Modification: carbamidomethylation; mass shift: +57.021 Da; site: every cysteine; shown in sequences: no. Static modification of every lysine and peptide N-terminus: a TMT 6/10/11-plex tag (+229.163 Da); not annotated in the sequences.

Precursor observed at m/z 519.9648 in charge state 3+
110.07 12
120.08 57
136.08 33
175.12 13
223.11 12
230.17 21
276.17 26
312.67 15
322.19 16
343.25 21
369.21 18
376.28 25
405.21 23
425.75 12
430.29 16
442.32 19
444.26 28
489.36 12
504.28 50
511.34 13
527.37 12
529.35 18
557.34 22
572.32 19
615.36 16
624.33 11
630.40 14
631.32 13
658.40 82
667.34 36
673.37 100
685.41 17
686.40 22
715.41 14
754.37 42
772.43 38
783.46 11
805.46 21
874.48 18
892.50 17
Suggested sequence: SLQDIGSALATPR
Confidence: very strong
Modified residues: only the fixed ones; Calculated monoisotopic mass: 1556.8725 Da; Mass error: +0.0 ppm; Matched intensity: 26%; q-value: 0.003; Protein: Cobalamin adenosyltransferase-like domain-containing protein (MMAB, A0ABI8AGD9); Organism: Felis catus; Observed mass: 1556.873 Da; Specificity: one end was not made by the enzyme; Order not fixed by the main ion series: S1-L2, Q3-D4, S7-A8, A10-P12
Ion assignments:
175.12 → y1 +R
444.26 → y4 +ATP
557.34 → y5 +L
715.41 → y7 +SA
772.43 → y8 +G
430.29 → b2 +SL
673.37 → b4 +QD
230.17 → cleaved tag

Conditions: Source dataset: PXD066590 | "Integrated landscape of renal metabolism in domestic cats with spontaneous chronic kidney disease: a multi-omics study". Organism(s): Felis catus. Recorded for this sample: material: kidney cortex. Digestion protease: trypsin. Note that the instrument was Orbitrap Fusion Lumos.